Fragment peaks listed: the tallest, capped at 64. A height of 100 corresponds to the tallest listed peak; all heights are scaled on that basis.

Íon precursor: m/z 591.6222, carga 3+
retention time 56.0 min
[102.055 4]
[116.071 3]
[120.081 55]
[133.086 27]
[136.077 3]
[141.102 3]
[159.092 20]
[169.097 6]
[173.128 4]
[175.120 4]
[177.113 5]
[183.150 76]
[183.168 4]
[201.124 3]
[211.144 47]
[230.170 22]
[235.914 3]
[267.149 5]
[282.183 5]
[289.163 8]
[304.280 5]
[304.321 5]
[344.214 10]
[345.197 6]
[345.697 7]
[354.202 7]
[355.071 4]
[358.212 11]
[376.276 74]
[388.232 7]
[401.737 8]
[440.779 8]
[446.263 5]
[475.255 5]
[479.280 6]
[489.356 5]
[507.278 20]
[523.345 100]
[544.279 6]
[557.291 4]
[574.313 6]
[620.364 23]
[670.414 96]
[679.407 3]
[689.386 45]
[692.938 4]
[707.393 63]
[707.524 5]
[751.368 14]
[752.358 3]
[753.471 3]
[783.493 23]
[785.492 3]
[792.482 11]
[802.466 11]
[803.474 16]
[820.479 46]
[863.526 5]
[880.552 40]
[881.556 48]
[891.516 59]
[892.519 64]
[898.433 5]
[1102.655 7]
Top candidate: [+229.1629]-NMFEFWDWVGGR
Estimated confidence: 90%
Other candidates: none close
PTMs: a TMT 6/10/11-plex tag on the N-terminus
Calculated mass: 1771.8344 Da
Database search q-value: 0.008
Species: Rattus norvegicus
Precursor neutral mass: 1771.845 Da
Fragment ions:
[102.055 4] = E immonium
[116.071 3] = n/a
[120.081 55] = F immonium
[133.086 27] = n/a
[136.077 3] = n/a
[141.102 3] = n/a
[159.092 20] = W immonium
[169.097 6] = n/a
[173.128 4] = n/a
[175.120 4] = y1
[177.113 5] = n/a
[183.150 76] = n/a
[183.168 4] = n/a
[201.124 3] = n/a
[211.144 47] = n/a
[230.170 22] = cleaved tag
[235.914 3] = n/a
[267.149 5] = n/a
[282.183 5] = n/a
[289.163 8] = y3
[304.280 5] = n/a
[304.321 5] = n/a
[344.214 10] = b1
[345.197 6] = n/a
[345.697 7] = n/a
[354.202 7] = n/a
[355.071 4] = n/a
[358.212 11] = n/a
[376.276 74] = n/a
[388.232 7] = y4
[401.737 8] = n/a
[440.779 8] = n/a
[446.263 5] = n/a
[475.255 5] = b2
[479.280 6] = n/a
[489.356 5] = n/a
[507.278 20] = n/a
[523.345 100] = n/a
[544.279 6] = n/a
[557.291 4] = y5-NH3
[574.313 6] = y5
[620.364 23] = n/a
[670.414 96] = n/a
[679.407 3] = n/a
[689.386 45] = n/a
[692.938 4] = n/a
[707.393 63] = n/a
[707.524 5] = n/a
[751.368 14] = b4
[752.358 3] = n/a
[753.471 3] = n/a
[783.493 23] = n/a
[785.492 3] = n/a
[792.482 11] = n/a
[802.466 11] = n/a
[803.474 16] = n/a
[820.479 46] = n/a
[863.526 5] = n/a
[880.552 40] = n/a
[881.556 48] = n/a
[891.516 59] = n/a
[892.519 64] = n/a
[898.433 5] = b5
[1102.655 7] = n/a
Likely also present: [+229.1629]-NYLSLAPLFFK[+229.1629], charge 3, m/z 591.03; its peaks: y1 376.276, b2 507.278, y2 523.345, b3 620.364, y3 670.414, b4 707.393, b5 820.479, y5 880.552, b6 891.516

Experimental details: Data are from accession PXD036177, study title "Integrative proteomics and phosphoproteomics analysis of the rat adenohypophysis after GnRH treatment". Origin (species): Rattus norvegicus. Conditions of this sample: material: adenohypophysis; multiplexed conditions: negative control and GnRH (gonadorelin) treated. Protease: trypsin. Run on Q Exactive HF, fragmented with HCD.